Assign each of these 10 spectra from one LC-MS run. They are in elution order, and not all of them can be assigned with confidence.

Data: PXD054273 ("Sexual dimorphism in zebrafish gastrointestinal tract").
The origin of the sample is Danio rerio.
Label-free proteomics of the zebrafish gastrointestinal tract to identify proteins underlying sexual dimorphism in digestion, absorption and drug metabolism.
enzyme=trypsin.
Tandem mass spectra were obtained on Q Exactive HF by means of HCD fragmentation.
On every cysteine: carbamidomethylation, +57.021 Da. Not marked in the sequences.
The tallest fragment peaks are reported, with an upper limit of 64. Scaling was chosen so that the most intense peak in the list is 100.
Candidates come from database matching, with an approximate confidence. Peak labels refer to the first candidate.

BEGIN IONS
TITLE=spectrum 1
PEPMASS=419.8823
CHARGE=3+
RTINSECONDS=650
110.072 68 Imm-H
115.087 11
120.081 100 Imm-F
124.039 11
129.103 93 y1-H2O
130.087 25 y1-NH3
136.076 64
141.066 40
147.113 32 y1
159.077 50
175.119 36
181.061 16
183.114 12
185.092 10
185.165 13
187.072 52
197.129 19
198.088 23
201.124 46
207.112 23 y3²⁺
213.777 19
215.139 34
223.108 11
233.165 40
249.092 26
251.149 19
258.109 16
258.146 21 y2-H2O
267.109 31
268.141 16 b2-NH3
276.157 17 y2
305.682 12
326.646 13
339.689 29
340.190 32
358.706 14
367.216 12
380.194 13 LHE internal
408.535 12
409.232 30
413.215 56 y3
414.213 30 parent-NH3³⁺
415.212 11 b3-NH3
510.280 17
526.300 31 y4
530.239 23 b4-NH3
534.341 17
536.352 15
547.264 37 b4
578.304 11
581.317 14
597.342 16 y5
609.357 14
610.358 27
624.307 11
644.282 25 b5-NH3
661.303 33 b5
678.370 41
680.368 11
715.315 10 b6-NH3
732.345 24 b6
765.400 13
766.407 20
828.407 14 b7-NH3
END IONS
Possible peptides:
1) QRFDNALHEK	confident
Taxon: Danio rerio | Order not fixed by the main ion series: Q1-D4

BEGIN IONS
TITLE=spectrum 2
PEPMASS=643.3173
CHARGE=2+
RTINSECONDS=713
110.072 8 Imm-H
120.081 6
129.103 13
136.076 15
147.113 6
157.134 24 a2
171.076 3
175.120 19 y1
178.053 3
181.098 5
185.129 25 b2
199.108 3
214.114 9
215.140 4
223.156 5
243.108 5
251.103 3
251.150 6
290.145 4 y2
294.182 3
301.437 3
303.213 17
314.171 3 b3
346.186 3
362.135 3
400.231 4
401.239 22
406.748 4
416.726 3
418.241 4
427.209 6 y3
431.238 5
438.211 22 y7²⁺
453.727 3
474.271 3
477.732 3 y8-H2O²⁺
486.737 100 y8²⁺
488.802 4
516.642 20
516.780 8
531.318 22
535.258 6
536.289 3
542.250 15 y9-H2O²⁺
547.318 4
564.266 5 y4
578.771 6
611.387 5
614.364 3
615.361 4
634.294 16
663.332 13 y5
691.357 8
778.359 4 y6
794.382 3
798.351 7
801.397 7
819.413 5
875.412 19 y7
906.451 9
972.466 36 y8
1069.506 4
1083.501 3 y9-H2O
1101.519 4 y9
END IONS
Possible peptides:
1) ALEPPDVHHDR	confident
Taxon: Danio rerio | Order not fixed by the main ion series: A1-L2
Looks chimeric with: ESYSQCIDKR, 2+, precursor 643.30. Ions: y2 303.213 | y3 418.241 | y5 691.357 | y6 819.413 | y7 906.451 | y8 1069.506

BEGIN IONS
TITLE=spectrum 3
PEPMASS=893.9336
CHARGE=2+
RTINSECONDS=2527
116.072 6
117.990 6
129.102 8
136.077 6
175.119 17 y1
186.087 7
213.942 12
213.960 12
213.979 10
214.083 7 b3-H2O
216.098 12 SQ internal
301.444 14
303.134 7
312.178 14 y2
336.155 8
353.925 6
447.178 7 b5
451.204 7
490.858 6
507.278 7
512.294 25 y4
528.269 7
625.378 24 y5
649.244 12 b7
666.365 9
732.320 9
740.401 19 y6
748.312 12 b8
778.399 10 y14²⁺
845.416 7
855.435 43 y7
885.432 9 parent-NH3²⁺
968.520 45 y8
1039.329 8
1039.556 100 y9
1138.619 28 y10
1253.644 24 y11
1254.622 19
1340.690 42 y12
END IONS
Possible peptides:
1) GSSSQSDVAIDDISLHR	confident
Taxon: Danio rerio | Order not fixed by the main ion series: G1-S3, S4-Q5, S14-L15

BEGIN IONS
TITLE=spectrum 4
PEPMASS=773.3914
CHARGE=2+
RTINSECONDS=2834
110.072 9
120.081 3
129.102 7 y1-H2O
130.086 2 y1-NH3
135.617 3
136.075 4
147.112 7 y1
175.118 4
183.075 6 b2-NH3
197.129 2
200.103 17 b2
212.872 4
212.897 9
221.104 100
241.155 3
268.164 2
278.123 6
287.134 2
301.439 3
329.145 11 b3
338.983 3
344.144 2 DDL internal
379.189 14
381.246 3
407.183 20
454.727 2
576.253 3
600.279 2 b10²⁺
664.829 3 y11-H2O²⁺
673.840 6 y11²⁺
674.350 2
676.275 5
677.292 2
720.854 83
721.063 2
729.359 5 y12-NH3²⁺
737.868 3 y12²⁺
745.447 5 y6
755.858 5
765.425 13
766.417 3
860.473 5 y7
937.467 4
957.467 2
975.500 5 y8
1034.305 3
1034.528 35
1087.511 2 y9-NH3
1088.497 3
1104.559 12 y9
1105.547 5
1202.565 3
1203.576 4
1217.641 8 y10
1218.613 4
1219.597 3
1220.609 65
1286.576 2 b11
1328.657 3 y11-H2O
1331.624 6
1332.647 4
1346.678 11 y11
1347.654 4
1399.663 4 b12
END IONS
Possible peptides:
1) AQEIEDDLRESLK	confident
Taxon: Danio rerio | Order not fixed by the main ion series: L8-E10

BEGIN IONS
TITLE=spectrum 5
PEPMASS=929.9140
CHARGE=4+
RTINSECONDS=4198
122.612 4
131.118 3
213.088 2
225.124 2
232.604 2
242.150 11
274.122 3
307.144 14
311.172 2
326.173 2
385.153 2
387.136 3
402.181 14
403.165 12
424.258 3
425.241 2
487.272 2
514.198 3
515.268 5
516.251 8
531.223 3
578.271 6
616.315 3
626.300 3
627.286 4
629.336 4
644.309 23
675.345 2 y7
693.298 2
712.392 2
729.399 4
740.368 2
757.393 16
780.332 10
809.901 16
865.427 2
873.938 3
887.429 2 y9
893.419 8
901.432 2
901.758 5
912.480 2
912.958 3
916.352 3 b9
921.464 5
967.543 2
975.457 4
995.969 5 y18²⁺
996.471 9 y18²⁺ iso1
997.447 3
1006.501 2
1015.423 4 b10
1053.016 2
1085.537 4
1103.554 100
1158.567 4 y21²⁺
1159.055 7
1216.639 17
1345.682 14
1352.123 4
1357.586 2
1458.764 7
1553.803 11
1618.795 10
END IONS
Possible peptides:
1) EDSGSDPDIVPECPDIPLTDRVDCFPDGGASQQK	possible
Looks chimeric with: LQCLEIPILSDRDCK, 2+, precursor 930.47. Ions: b2 242.150 | y2 307.144 | b3 402.181 | b4 515.268 | y4 578.271 | b5 644.309 | y5 693.298 | b6 757.393 | y6 780.332 | y7 893.419 | y8 1006.501 | y9 1103.554 | y10 1216.639 | y11 1345.682 | y12 1458.764 | b13 1553.803 | y13 1618.795

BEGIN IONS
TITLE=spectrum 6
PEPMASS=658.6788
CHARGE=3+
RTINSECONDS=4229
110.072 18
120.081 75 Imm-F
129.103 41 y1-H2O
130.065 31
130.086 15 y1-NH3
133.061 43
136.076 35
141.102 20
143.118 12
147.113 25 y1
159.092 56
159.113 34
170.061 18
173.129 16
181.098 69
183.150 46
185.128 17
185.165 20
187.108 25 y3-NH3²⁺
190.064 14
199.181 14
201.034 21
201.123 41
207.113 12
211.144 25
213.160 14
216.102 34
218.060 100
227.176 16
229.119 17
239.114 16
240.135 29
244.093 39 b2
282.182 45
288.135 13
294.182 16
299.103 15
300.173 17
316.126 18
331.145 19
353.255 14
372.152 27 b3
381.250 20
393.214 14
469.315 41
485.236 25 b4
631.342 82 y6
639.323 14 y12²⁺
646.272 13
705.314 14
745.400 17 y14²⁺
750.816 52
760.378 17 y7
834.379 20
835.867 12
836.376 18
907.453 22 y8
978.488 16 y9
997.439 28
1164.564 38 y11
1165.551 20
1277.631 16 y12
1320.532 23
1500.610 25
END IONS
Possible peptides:
1) DQQLLVLGEAFEPGSDKK	confident
Taxon: Danio rerio | Order not fixed by the main ion series: D1-Q2, L5-V6, G8-E9, P13-K17

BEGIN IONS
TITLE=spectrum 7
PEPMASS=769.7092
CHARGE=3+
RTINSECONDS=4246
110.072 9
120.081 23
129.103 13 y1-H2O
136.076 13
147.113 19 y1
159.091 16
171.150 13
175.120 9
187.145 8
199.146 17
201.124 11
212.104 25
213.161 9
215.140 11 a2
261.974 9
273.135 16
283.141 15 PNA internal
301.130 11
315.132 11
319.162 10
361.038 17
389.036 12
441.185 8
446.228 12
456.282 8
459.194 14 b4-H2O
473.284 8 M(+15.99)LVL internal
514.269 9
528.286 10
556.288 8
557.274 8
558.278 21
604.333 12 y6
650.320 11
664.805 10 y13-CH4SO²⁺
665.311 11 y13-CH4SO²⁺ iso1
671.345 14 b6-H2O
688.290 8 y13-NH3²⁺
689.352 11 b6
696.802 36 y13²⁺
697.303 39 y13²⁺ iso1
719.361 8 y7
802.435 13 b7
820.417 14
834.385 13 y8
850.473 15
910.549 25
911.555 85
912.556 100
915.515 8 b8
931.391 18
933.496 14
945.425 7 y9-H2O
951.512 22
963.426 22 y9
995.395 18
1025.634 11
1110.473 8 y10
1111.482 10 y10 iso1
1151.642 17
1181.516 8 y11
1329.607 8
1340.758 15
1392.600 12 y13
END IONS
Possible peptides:
1) ELSM(+15.99)LVLLPNAM(+15.99)EDDGTGLEK	confident
Taxon: Danio rerio | Order not fixed by the main ion series: E1-V6, P9-N10, G16-E20

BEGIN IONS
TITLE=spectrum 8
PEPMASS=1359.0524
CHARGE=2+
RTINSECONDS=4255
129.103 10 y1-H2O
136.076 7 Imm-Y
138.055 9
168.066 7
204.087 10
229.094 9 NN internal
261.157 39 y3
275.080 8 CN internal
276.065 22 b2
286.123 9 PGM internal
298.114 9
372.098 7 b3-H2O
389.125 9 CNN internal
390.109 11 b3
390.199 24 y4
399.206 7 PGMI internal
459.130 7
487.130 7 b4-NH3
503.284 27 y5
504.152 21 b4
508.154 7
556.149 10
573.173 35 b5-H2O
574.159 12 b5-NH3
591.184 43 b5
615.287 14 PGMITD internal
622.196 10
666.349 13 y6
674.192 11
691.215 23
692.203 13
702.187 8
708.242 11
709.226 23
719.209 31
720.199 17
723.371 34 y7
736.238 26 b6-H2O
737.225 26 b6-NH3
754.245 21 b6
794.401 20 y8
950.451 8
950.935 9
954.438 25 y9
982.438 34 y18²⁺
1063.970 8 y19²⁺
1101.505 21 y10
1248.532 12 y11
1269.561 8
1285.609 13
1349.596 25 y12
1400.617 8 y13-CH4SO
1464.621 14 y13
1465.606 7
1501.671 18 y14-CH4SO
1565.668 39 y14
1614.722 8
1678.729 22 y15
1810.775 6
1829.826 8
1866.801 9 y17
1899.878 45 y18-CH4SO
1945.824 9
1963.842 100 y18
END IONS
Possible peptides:
1) DCNNSYPGMITDTM(+15.99)FCAGYLEGGK	confident
Taxon: Danio rerio | Order not fixed by the main ion series: D1-C2, G8-M9, G22-K24

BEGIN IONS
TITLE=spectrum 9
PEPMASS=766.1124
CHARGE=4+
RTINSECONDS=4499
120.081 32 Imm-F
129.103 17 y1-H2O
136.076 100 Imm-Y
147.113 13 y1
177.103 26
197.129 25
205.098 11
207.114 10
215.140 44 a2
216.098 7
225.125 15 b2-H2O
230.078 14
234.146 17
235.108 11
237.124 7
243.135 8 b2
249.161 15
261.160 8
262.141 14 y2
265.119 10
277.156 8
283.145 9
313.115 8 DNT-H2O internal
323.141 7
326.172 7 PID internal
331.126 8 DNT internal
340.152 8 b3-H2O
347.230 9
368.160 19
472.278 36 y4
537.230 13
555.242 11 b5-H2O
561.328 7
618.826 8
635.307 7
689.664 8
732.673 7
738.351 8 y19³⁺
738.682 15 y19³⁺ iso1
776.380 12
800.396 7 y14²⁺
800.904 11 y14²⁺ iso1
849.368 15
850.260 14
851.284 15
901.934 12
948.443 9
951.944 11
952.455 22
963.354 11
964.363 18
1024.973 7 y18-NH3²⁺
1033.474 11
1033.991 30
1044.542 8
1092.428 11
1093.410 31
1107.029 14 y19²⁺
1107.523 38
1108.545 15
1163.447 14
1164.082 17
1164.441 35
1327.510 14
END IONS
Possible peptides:
1) ELDNTYIFYTSDHGYHTGQFSLPIDK	probable
Taxon: Danio rerio | Order not fixed by the main ion series: E1-L2, D3-I7, F8-D12, H13-L22, P23-I24

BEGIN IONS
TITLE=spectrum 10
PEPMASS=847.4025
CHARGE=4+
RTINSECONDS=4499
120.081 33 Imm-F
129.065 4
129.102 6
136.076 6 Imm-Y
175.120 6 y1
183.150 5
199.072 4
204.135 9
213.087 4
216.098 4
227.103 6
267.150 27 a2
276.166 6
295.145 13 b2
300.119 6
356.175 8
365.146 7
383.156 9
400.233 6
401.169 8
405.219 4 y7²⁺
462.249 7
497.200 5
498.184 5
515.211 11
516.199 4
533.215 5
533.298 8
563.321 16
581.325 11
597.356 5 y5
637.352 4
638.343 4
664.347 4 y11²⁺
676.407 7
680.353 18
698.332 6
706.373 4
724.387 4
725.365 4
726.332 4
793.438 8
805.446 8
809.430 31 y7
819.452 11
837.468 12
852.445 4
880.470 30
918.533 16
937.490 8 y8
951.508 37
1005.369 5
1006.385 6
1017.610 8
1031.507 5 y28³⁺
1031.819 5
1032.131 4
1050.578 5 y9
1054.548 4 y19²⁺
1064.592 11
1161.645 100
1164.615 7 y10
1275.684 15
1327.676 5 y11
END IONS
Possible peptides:
1) FFAGTM(+15.99)SM(+15.99)DMKPDVVDAALYNLQPDHSVVR	unlikely
2) FFAGTM(+15.99)SMDM(+15.99)KPDVVDAALYNLQPDHSVVR	unlikely
3) FFAGTMSM(+15.99)DM(+15.99)KPDVVDAALYNLQPDHSVVR	unlikely
The fragments leave the site open.
Taxon: Danio rerio
Looks chimeric with: ETSTNPIASIFAWTR, 2+, precursor 847.43. Ions: y2 276.166 | y3 462.249 | y5 680.353 | y6 793.438 | y7 880.470 | y8 951.508 | y9 1064.592 | y10 1161.645 | y11 1275.684